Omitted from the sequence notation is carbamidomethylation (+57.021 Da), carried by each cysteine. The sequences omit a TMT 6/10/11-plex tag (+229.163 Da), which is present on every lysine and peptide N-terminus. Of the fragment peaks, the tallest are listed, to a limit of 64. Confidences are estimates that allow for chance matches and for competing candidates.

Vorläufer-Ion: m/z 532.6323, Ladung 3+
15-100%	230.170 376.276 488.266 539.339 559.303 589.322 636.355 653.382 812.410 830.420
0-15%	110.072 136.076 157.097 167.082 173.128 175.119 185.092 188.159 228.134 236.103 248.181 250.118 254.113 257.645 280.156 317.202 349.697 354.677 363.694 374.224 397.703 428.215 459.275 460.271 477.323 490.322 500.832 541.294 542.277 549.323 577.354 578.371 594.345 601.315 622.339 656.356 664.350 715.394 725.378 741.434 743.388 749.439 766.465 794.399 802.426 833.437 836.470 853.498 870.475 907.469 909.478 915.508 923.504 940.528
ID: SGNAPSSLNYK
Conf.: 99%
Alternative assignments: none
Modifications: only the fixed ones
Molecular formula: C64[13C]8H116N16[15N]2O22
Theoretical neutral mass: 1594.8721 Da
Precursor mass error: +1.9 ppm
Bond coverage: 10 of 10
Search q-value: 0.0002
Observed mass: 1594.875 Da
Cleavage: one end was not made by the enzyme
Annotated peaks: 376.276 -> y1, 539.339 -> y2, 653.382 -> y3, 766.465 -> y4, 853.498 -> y5, 940.528 -> y6, 317.202 -> b1, 374.224 -> b2, 488.266 -> b3, 559.303 -> b4, 656.356 -> b5, 743.388 -> b6, 830.420 -> b7, 636.355 -> y3-NH3, 749.439 -> y4-NH3, 836.470 -> y5-NH3, 923.504 -> y6-NH3, 541.294 -> b4-H2O, 542.277 -> b4-NH3, 725.378 -> b6-H2O, 812.410 -> b7-H2O, 460.271 -> a3, 715.394 -> a6, 802.426 -> a7, 157.097 -> internal PS-CO, 167.082 -> internal PS-H2O, 185.092 -> internal PS, 228.134 -> internal LN, 136.076 -> immonium Y, 230.170 -> intact tag

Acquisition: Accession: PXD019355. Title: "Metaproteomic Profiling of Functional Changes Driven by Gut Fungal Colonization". Species of origin: Mus musculus. Jejunal tissue lysed by bead-beating, trypsin digested, TMT 6-plex labelled, C18 nanoLC 120 min gradient, Orbitrap Fusion Lumos with MS2 and MS3 (SPS) acquisition. Sample conditions: material: jejunal tissue. The protease here was trypsin. Instrument and fragmentation method: Orbitrap Fusion Lumos, HCD.